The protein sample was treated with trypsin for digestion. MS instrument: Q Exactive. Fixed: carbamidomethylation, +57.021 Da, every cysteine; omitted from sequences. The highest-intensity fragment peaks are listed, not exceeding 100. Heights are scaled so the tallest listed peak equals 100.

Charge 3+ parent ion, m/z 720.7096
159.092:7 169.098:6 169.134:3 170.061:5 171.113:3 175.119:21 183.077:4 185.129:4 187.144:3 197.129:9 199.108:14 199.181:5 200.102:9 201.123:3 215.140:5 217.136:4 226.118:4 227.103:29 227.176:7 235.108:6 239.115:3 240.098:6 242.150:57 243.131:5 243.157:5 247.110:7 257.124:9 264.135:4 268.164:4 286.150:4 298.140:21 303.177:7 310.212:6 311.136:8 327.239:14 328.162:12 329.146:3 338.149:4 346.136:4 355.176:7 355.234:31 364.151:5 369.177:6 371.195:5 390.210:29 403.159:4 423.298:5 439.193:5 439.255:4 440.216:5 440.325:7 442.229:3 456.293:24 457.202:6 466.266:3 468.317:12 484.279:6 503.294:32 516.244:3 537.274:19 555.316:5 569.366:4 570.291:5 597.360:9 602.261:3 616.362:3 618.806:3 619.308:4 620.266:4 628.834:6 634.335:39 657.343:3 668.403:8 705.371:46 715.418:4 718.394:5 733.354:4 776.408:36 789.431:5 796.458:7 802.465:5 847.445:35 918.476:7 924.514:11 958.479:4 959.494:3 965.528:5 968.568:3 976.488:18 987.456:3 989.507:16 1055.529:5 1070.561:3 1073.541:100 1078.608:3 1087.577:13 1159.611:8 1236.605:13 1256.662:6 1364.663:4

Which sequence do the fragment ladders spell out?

Given a precursor m/z of 720.7096 and a charge of 3+, the neutral mass equals 2159.107 Da.

From the C-terminus, the y series, with water plus one proton (19.018) as its origin:
y1 175.119: +156.101 = R
y2 303.177: +128.058 = Q
y3 390.210: +87.033 = S
y4 503.294: +113.084 = L/I
y5 634.335: +131.041 = M
y6 705.371: +71.036 = A
y7 776.408: +71.037 = A
y8 847.445: +71.037 = A
y9 976.488: +129.043 = E
y10 1073.541: +97.053 = P
y11 1236.605: +163.064 = Y
y12 1364.663: +128.058 = Q
What is left from the last y ion to MH+: 795.45 = a stretch that the mass alone does not identify

b fragments, read from the N-terminus, starting with one proton (1.007):
b? 242.150: +241.143 = perhaps L/I + Q (order unknown)
b? 355.234: +113.084 = L/I
b? 468.317: +113.083 = L/I
b? 597.360: +129.043 = E
b? 668.403: +71.043 = A
b? 796.458: +128.055 = Q
b? 924.514: +128.056 = Q
b? 1087.577: +163.063 = Y

Reading, N- to C-terminus: [241.143 Da]LLEAQQYPEAAAMLSQR (unresolved stretches are given as masses). Each L may be isoleucine.

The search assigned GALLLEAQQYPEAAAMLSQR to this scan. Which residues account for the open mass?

241.143: GAL, 241.143 by calculation
The peptide's calculated mass is 2159.104 Da.

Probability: 99%
Fragment matches: 1073.541 = y10 | 242.150 = b3 | 705.371 = y6 | 634.335 = y5 | 776.408 = y7 | 847.445 = y8 | 503.294 = y4 | 355.234 = b4 | 390.210 = y3 | 227.103 = internal-PE | 298.140 = internal-PEA | 175.119 = y1 | 537.274 = y10++ | 976.488 = y9 | 327.239 = a4 | 199.108 = internal-PE-CO | 1236.605 = y11 | 1087.577 = b10 | 328.162 = internal-AQQ | 468.317 = b5 | 924.514 = b9 | 200.102 = internal-AQ | 597.360 = b6 | 257.124 = internal-QQ | 668.403 = b7 | 311.136 = internal-EAQ-H2O | 227.176 = internal-LL | 796.458 = b8 | 440.325 = a5 | 303.177 = y2 | 369.177 = internal-PEAA | 457.202 = internal-EAQQ | 199.181 = internal-LL-CO | 1055.529 = y10-H2O | 440.216 = internal-PEAAA | 569.366 = a6 | 958.479 = y9-H2O | 1364.663 = y12 | 286.150 = y2-NH3 | 619.308 = y11++ 13C | 185.129 = internal-AL | 442.229 = internal-LEAQ | 329.146 = internal-EAQ | 618.806 = y11++ | 201.123 = internal-LS | 1070.561 = b10-NH3